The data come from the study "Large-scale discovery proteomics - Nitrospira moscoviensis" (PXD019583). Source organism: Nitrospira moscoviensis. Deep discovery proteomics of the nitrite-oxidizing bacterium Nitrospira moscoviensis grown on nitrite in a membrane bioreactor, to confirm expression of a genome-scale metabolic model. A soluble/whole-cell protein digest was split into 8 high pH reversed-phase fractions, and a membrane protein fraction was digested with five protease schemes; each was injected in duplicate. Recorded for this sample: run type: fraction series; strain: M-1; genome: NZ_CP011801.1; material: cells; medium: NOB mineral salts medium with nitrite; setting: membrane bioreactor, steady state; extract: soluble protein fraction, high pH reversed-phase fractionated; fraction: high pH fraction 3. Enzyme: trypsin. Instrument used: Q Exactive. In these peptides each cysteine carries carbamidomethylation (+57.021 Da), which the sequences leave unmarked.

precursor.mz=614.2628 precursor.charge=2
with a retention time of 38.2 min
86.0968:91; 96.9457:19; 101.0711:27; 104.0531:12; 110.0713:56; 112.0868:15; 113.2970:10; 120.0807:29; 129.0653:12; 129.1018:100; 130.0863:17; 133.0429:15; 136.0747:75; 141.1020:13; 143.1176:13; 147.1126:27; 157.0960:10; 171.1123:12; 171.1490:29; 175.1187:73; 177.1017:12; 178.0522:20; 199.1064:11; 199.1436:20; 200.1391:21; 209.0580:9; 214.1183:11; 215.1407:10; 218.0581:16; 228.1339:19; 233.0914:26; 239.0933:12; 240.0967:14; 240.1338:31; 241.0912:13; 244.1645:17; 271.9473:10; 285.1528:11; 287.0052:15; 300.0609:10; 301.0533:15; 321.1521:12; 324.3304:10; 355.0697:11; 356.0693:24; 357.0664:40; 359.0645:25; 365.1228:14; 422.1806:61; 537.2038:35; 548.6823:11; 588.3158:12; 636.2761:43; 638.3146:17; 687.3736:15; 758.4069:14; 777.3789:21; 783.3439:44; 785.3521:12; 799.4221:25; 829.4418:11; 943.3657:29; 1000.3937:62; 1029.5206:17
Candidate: AGVGCFVDSCR, probability 99%
Mods: only the fixed ones
Formula: C49H78N16O17S2
Theoretical neutral mass: 1226.5172 Da
Error: -5.0 ppm
Matched intensity: 33%
Bond coverage: 8 of 10
Protein match: Alcohol dehydrogenase, NADP-dependent (adhC, A0A0K2GIJ3)
Taxon: Nitrospira moscoviensis
Precursor neutral mass: 1226.511 Da
Assigned peaks:
a2: 101.0711
R-NH3 immonium: 112.0868
F immonium: 120.0807
b2: 129.0653
C(cam) immonium: 133.0429
y1: 175.1187
a3: 200.1391
int GVG: 214.1183
b3: 228.1339
b4: 285.1528
y3: 422.1806
y4: 537.2038
y5: 636.2761
y6: 783.3439
y7: 943.3657
y8: 1000.3937